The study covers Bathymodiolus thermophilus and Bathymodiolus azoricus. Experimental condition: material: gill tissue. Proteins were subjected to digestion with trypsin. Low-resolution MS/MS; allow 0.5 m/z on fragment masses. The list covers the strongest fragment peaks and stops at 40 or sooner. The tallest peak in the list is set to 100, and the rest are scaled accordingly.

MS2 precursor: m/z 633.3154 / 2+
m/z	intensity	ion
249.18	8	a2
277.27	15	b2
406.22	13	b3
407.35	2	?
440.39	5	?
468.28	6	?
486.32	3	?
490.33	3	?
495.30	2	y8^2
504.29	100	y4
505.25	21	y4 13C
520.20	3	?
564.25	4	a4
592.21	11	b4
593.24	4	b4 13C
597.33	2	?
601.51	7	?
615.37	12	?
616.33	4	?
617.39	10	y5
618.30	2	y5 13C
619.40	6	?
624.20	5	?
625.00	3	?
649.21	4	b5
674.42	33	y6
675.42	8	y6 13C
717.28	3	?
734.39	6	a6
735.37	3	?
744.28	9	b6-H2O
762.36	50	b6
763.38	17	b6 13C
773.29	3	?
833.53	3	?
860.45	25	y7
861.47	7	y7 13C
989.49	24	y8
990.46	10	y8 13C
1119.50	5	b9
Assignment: FEEWGLPLM(ox)K
Estimated probability: 99%
Theoretical neutral mass: 1264.6162 Da
Matched intensity: 84%